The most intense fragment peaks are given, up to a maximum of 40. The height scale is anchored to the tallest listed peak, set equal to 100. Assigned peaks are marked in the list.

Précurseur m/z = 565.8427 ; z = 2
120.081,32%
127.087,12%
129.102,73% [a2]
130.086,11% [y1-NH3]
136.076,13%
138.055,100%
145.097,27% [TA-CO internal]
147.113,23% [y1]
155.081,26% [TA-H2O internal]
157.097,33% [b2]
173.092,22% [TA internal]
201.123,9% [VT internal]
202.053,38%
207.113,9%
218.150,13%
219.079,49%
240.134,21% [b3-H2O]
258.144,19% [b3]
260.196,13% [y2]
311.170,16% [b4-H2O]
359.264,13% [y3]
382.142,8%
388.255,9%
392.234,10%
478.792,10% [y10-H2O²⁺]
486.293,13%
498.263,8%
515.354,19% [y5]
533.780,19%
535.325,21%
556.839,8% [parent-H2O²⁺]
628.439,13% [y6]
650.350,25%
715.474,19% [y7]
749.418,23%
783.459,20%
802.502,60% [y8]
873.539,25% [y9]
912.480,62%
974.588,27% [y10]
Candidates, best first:
- GVTASSIGVVLK, probability 99%
Mods: none
Elemental formula: C50H91N13O16
Theoretical neutral mass: 1129.6707 Da
Error: +0.2 ppm
Matched intensity: 50%
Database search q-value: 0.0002

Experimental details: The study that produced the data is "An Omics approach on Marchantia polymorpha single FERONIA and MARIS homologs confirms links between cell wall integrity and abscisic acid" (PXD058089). Organism of origin: Marchantia polymorpha. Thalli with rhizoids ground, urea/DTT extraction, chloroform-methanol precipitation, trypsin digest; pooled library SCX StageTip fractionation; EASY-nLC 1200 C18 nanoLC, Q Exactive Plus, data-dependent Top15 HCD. Conditions of this sample: run type: fraction series; material: thallus with rhizoids; pooled conditions: Tak-1, Tak-2, Mpfer-1, Mpmri-1; extract: strong cation exchange fractionation; fraction: SCX fraction 5. Proteolytic enzyme: trypsin. Instrument and fragmentation method: Q Exactive Plus, HCD.